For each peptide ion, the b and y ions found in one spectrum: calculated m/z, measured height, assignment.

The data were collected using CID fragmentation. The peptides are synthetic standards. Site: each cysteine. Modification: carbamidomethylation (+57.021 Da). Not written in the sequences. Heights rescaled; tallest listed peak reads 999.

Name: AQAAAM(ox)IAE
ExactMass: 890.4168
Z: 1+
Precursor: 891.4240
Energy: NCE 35
mz_array: [332.182,413.214,479.217,550.254,560.250,621.291,673.334,692.328,744.371]
intensity_array: [40,50,110,80,190,60,979,180,999]
label: ["y3","b5","y4","y5","b6","y6","b7","y7","b8"]

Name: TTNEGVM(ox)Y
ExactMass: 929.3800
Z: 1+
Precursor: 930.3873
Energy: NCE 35
mz_array: [329.117,428.185,446.188,485.206,503.210,602.278,614.249,728.292,749.313,829.340]
intensity_array: [330,190,100,410,60,879,410,999,769,40]
label: ["y2","y3","b4","y4","b5","b6","y5","y6","b7","y7"]

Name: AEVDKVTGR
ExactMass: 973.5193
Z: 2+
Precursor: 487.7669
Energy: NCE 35
mz_array: [175.119,201.087,232.140,272.142,280.679,300.155,333.188,338.193,387.727,415.182,432.257,452.248,543.277,560.352,642.346,675.378,743.393,774.447]
intensity_array: [20,350,70,40,120,50,350,100,999,110,529,170,50,380,120,420,20,270]
label: ["y1","b2","y2","b5^2+","y5^2+","b3","y3","y6^2+","y7^2+","b4","y4","y8^2+","b5","y5","b6","y6","b7","y7"]

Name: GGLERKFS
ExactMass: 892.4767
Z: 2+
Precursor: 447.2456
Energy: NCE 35
mz_array: [228.134,253.118,333.682,357.177,381.213,390.224,394.724,418.735,513.278,537.314,641.373,666.357]
intensity_array: [40,110,20,50,340,150,999,60,30,140,290,90]
label: ["b3","y2","y5^2+","b4","y3","y6^2+","b7^2+","y7^2+","b5","y4","b6","y5"]

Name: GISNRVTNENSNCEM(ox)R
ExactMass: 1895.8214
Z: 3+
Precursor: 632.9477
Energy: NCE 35
mz_array: [258.145,322.154,363.139,364.706,406.655,421.728,451.197,463.676,486.249,528.289,543.270,585.219,586.786,611.228,627.357,643.808,685.277,723.823,725.271,728.405,763.328,788.344,812.303,820.349,842.448,861.862,863.865,926.345,971.490,1055.388,1085.533,1172.565]
intensity_array: [32,63,79,16,111,32,127,111,174,159,190,174,254,349,63,16,48,95,285,190,32,63,301,63,111,111,999,159,127,32,79,32]
label: ["b3","y2","y5^2+","b7^2+","y6^2+","b8^2+","y3","y7^2+","b9^2+","b5","b10^2+","y9^2+","b11^2+","y4","b6","b12^2+","y11^2+","b13^2+","y5","b7","y12^2+","b14^2+","y6","y13^2+","b8","b15^2+","y14^2+","y7","b9","y8","b10","b11"]